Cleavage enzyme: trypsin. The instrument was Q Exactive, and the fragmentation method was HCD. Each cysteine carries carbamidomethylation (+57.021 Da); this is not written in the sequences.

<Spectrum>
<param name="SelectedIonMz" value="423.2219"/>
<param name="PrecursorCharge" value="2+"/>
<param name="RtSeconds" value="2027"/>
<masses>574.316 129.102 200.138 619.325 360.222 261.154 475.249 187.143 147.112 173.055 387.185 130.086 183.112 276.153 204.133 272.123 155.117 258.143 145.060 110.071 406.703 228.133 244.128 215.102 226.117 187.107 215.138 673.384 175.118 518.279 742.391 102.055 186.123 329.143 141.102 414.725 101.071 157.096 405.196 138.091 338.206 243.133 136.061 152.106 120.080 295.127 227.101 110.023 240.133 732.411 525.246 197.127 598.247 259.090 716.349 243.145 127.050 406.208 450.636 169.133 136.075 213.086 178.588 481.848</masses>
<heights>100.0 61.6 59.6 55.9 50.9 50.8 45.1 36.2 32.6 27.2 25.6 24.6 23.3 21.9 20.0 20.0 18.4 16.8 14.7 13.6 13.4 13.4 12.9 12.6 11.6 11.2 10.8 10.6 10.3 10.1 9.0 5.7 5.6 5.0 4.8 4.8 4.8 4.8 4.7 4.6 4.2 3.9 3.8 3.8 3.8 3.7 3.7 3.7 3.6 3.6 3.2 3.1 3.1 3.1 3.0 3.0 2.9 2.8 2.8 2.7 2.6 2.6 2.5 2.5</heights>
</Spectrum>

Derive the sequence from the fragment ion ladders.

Since the precursor at m/z 423.2219 has charge 2+, its neutral mass is 844.429 Da.

y series | from C-terminus | start H2O + H+ (19.018):
y1 147.112: +128.094 = K
y2 204.133: +57.021 = G
y3 261.154: +57.021 = G
y4 360.222: +99.068 = V
y5 475.249: +115.027 = D
y6 574.316: +99.067 = V
y7 673.384: +99.068 = V
MH+ - last y ion: 172.05 = a gap consistent with D + G

b ladder as read from the N-terminus, with a proton (1.007) as the base:
b2 173.055: +172.048 = a gap consistent with D + G
b3 272.123: +99.068 = V

Result: <172.048>VVDVGGK, incomplete where a mass is shown.

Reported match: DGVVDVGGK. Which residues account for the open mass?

DG weighs 172.048, for the gap of 172.048.
Whole peptide: calculated 844.429 Da, measured 844.429.

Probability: 0.99
Assignments: y1 +K = 147.112 | y2 +G = 204.133 | y3 +G = 261.154 | y4 +V = 360.222 | y5 +D = 475.249 | y6 +V = 574.316 | y7 +V = 673.384 | b2 +DG = 173.055 | b3 +V = 272.123 | y1-H2O = 129.102 | y1-NH3 = 130.086 | y2-H2O = 186.123 | y2-NH3 = 187.107 | y3-H2O = 243.145 | a2 = 145.060 | a3 = 244.128 | GV internal = 157.096 | VD internal = 215.102 | DVGG internal = 329.143